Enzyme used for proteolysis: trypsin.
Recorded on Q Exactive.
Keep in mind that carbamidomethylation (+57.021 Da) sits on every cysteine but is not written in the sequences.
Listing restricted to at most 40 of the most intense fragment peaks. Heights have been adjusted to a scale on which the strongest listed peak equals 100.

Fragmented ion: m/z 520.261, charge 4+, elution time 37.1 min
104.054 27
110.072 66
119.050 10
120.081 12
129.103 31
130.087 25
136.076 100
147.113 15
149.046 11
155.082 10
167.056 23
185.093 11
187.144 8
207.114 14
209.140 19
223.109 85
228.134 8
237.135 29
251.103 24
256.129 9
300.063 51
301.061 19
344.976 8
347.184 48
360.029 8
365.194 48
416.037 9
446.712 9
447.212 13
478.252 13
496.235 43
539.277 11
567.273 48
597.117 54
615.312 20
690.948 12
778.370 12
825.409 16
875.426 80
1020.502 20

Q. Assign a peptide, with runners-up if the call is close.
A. HVQMAISYATTPYHTTEK
Est. probability: 90%
Not ruled out: none in contention

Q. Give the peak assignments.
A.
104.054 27 M immonium
110.072 66 H immonium
119.050 10 ?
120.081 12 ?
129.103 31 y_1-H2O
130.087 25 y_1-NH3
136.076 100 Y immonium
147.113 15 y_1
149.046 11 ?
155.082 10 ?
167.056 23 ?
185.093 11 ?
187.144 8 ?
207.114 14 ?
209.140 19 a_2
223.109 85 internal SY-CO
228.134 8 internal VQ
237.135 29 b_2
251.103 24 internal SY
256.129 9 ?
300.063 51 ?
301.061 19 ?
344.976 8 ?
347.184 48 b_3-H2O
360.029 8 ?
365.194 48 b_3
416.037 9 ?
446.712 9 ?
447.212 13 ?
478.252 13 y_4
496.235 43 b_4
539.277 11 a_5
567.273 48 b_5
597.117 54 ?
615.312 20 y_5
690.948 12 ?
778.370 12 y_6
825.409 16 ?
875.426 80 y_7
1020.502 20 ?

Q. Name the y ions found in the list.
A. y1, y4, y5, y6 and y7.